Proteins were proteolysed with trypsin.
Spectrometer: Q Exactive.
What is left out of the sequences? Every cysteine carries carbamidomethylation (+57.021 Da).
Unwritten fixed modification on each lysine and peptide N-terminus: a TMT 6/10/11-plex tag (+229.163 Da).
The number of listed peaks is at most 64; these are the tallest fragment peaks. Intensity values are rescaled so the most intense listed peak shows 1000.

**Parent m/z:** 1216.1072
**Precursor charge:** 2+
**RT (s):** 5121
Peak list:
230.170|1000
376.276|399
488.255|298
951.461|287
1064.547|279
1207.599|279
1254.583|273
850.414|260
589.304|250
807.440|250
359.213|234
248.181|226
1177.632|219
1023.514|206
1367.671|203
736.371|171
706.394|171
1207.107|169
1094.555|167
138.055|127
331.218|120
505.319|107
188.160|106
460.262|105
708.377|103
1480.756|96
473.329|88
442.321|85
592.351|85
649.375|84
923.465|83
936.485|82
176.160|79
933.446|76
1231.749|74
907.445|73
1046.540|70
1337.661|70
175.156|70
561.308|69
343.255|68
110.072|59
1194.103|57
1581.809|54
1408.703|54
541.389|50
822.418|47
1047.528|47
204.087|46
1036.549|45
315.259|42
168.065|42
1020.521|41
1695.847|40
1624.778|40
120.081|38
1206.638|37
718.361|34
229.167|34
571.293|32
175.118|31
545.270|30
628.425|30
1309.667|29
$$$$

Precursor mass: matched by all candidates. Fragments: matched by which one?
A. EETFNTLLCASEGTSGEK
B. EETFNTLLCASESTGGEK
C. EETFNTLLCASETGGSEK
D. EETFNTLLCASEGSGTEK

EETFNTLLCASETGGSEK, option C.

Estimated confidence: 99%
Annotation: imm F (120.081); intact tag (230.170); a1 (331.218); b1 (359.213); y1 (376.276); a2 (460.262); b2 (488.255); y2 (505.319); a3 (561.308); b3-H2O (571.293); b3 (589.304); y3 (592.351); y4 (649.375); y5 (706.394); a4 (708.377); b4-H2O (718.361); b4 (736.371); y6 (807.440); a5 (822.418); b5 (850.414); a6 (923.465); b6-H2O (933.446); y7 (936.485); b6 (951.461); y8 (1023.514); a7 (1036.549); b7-H2O (1046.540); b7-NH3 (1047.528); b7 (1064.547); y9 (1094.555); b8 (1177.632); parent-H2O²⁺ (1207.107); parent-NH3²⁺ (1207.599); y10 (1254.583); a9 (1309.667); b9 (1337.661); y11 (1367.671); b10 (1408.703); y12 (1480.756); y13 (1581.809); b12 (1624.778); y14 (1695.847)